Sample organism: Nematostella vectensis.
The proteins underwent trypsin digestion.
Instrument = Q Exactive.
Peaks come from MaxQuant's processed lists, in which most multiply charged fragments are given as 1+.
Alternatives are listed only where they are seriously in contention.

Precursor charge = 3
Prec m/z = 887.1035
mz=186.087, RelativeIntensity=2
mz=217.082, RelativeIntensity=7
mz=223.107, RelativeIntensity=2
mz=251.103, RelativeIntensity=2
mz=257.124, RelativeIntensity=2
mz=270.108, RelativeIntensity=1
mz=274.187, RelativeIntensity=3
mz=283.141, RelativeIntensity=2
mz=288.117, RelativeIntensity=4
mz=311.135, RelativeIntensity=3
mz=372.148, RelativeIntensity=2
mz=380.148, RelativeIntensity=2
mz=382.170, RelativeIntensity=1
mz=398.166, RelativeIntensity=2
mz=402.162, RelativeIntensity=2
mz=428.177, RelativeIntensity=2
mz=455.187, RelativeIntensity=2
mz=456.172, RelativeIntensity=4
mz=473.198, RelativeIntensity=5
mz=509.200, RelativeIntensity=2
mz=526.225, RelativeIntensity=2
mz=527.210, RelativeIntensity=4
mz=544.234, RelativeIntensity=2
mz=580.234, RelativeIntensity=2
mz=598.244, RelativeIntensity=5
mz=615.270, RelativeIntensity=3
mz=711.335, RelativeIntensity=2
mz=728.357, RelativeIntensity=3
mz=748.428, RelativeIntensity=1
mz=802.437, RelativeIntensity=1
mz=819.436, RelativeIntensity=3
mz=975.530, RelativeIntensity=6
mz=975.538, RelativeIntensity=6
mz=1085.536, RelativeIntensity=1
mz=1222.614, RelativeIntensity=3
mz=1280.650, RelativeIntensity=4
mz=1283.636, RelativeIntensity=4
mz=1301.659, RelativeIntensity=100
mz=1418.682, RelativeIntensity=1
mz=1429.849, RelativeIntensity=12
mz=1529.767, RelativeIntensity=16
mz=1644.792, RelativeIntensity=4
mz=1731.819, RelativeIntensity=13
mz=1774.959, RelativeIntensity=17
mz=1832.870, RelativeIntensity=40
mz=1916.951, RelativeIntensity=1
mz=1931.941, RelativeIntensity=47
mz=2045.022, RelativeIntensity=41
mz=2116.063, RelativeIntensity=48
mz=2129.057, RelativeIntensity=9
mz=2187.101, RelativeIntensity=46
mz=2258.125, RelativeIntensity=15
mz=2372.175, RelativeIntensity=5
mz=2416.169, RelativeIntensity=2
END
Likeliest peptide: TDANAAALVTSDIDPNDRPFLTGER (0.99)
Mods: none
Molecular formula: C112H179N33O42
Theoretical neutral mass: 2658.2885 Da
Mass error: +0.1 ppm
Backbone bonds with an ion: 14 of 24
Protein match: isocitrate lyase (NEMVEDRAFT_v1g179675, A7RM89)
Measured neutral mass: 2658.289 Da
Peak assignments: 186.087 [AN internal], 217.082 [b2], 223.107 [y4-NH3²⁺], 257.124 [ANA internal], 270.108 [b3-H2O], 288.117 [b3], 372.148 [DANA internal], 402.162 [b4], 455.187 [b5-H2O], 456.172 [b5-NH3], 473.198 [b5], 526.225 [b6-H2O], 527.210 [b6-NH3], 544.234 [b6], 598.244 [b7-NH3], 615.270 [b7], 711.335 [b8-NH3], 728.357 [b8], 819.436 [y7], 975.538 [y8], 1085.536 [y20-NH3²⁺], 1283.636 [y11-H2O], 1301.659 [y11], 1529.767 [y13], 1644.792 [y14], 1731.819 [y15], 1832.870 [y16], 1931.941 [y17], 2045.022 [y18], 2116.063 [y19], 2187.101 [y20], 2258.125 [y21], 2372.175 [y22]